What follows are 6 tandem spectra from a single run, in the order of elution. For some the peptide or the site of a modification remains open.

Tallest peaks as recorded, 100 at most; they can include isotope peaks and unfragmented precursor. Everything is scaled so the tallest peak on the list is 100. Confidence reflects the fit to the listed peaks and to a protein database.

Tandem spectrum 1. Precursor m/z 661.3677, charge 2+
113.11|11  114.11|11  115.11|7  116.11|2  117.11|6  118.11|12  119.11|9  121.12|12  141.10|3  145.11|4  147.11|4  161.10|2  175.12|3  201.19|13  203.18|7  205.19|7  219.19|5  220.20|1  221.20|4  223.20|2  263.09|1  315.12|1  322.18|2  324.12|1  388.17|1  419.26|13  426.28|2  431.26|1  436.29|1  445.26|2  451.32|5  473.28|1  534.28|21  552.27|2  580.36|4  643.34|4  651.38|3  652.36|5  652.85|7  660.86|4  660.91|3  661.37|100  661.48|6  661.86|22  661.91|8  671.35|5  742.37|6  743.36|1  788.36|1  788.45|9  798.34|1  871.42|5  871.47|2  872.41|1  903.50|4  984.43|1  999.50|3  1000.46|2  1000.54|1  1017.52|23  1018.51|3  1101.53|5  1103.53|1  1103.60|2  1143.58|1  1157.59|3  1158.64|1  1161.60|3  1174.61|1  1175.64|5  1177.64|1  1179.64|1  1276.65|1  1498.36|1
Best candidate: not identified

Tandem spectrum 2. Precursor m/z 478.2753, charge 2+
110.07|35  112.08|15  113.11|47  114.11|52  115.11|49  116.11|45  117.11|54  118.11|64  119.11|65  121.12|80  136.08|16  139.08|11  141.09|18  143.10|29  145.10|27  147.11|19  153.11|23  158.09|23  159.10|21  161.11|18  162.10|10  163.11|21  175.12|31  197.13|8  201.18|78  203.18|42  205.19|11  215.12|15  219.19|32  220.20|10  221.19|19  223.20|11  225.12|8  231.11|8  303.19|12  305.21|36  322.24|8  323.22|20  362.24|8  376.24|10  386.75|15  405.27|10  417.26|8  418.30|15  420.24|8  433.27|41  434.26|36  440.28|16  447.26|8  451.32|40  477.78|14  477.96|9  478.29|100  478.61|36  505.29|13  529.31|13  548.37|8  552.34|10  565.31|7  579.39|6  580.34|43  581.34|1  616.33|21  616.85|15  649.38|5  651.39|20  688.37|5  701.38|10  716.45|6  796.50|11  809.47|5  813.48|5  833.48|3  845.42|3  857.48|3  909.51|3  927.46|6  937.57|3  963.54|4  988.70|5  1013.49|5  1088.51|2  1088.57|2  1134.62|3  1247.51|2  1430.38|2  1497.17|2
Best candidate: unknown

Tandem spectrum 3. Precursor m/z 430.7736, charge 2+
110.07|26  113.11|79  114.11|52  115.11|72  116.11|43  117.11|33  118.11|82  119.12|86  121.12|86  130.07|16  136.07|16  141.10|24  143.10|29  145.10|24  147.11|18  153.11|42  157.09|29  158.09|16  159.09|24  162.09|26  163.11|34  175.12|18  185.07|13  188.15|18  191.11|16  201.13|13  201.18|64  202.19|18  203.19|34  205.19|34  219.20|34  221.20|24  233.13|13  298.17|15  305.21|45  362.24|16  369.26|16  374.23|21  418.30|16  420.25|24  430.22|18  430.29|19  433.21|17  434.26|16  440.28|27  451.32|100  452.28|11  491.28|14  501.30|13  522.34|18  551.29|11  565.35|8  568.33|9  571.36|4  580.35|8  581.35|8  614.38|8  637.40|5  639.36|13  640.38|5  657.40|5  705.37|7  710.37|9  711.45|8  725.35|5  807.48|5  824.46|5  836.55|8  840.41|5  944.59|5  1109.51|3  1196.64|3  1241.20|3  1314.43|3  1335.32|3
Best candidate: none found

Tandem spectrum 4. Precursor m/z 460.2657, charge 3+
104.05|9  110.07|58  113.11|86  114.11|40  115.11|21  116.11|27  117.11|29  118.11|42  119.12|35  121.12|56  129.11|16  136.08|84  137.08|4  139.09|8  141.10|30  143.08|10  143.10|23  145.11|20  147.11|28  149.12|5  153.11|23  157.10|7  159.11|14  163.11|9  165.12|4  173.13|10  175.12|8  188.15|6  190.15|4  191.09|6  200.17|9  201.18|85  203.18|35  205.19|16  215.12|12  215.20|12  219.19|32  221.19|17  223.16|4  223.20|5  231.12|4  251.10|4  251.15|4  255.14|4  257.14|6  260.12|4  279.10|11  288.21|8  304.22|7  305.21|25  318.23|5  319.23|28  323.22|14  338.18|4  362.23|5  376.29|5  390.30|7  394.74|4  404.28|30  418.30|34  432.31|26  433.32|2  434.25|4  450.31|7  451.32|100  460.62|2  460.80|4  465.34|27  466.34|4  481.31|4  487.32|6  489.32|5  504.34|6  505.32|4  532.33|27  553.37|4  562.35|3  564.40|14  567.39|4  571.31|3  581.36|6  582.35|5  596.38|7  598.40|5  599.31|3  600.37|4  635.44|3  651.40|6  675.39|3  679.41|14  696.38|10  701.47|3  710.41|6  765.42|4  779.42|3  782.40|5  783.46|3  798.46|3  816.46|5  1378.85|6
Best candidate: no peptide assigned

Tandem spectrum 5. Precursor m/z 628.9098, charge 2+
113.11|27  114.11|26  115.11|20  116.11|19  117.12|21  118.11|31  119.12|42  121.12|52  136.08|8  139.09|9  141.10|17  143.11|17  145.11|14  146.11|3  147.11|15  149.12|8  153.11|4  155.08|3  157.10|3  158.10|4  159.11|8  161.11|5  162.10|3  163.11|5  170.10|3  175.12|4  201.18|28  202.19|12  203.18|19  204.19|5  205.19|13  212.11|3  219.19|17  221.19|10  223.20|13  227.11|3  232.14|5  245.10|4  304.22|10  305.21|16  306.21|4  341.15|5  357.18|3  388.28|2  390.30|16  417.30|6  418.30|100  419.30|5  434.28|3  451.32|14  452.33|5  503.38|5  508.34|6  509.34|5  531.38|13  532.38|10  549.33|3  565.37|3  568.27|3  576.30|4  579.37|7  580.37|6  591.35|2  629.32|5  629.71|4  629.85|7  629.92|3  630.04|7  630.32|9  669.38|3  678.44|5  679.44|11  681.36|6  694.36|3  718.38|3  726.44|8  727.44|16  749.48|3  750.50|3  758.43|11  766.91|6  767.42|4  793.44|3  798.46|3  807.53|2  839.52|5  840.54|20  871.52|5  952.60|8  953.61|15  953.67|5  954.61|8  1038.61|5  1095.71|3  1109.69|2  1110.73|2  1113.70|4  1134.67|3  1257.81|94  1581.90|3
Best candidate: unassigned

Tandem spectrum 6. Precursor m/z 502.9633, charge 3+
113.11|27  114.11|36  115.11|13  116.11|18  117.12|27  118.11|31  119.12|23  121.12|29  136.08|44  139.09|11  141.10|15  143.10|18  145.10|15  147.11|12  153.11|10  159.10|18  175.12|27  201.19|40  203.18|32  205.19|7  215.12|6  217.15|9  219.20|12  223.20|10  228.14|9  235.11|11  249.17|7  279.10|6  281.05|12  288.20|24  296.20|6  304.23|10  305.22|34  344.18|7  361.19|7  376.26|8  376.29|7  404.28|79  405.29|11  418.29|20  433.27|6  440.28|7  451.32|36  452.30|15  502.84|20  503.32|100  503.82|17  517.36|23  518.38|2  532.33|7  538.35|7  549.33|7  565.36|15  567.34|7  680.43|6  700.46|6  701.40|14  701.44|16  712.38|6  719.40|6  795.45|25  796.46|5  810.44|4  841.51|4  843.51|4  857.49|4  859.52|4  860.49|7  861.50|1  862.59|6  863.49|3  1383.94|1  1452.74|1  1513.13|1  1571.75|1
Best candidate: (+304.21)-VLYDFNK(+304.21) 0.85; another sequence or form 0.15
Fragment assignments: b1 404.28, Imm-Y 136.08, reporter ion 114.11, y1 451.32, reporter ion 118.11, reporter ion 121.12, reporter ion 113.11, reporter ion 117.12, b4 795.45, b2 517.36, reporter ion 119.12, reporter ion 116.11, y2 565.36, reporter ion 115.11, a1 376.29, b3 680.43, y4-NH3 810.44

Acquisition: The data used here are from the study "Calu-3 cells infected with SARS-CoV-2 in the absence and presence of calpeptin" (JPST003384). Sample organism: Homo sapiens. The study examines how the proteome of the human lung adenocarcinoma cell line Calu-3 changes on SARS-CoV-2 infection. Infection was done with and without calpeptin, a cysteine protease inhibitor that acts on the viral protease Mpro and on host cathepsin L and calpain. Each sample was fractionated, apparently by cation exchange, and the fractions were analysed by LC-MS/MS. Sample details: strain: Calu-3; material: cells. Proteins were proteolysed with trypsin. Measurements were performed with TripleTOF 5600 as the instrument.